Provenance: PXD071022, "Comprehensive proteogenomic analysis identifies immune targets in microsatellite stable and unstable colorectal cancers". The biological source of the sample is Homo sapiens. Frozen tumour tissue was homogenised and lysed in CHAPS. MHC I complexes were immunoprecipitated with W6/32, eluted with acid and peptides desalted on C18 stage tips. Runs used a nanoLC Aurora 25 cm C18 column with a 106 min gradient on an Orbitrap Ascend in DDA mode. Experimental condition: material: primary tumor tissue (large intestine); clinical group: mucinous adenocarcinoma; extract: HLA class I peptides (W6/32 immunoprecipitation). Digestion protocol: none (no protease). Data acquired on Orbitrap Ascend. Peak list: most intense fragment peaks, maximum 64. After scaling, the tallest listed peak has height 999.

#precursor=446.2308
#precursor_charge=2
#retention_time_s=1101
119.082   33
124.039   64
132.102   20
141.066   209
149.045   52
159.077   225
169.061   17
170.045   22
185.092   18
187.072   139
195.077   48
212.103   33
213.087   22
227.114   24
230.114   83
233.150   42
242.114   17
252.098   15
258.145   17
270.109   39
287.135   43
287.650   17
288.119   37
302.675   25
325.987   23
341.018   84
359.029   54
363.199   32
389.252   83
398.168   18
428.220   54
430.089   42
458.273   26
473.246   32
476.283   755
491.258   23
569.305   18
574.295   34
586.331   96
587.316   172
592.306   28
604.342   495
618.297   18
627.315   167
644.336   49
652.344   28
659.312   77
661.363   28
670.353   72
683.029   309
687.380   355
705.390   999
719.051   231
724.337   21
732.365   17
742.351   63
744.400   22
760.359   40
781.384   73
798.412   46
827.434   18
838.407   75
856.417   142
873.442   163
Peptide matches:
#1 GETQSRTI (99%)
PTMs: none; Molecular formula: C35H62N12O15; Mass error: +1.4 ppm; Matched intensity: 61%; Protein match: Neuroblast differentiation-associated protein AHNAK (AHNAK, Q09666); Protein positions: 144-151; Observed mass: 890.447 Da
Peaks accounted for: 132.10 is y1; 159.08 is a2; 169.06 is b2-H2O; 187.07 is b2; 212.10 is int(TQ-H2O); 230.11 is int(TQ); 233.15 is y2; 270.11 is b3-H2O; 288.12 is b3; 302.68 is y5++; 389.25 is y3; 398.17 is b4-H2O; 458.27 is y4-H2O; 473.25 is int(TQSR); 476.28 is y4; 586.33 is y5-H2O; 587.32 is y5-NH3; 604.34 is y5; 659.31 is b6; 687.38 is y6-H2O; 705.39 is y6; 732.37 is a7; 742.35 is b7-H2O; 760.36 is b7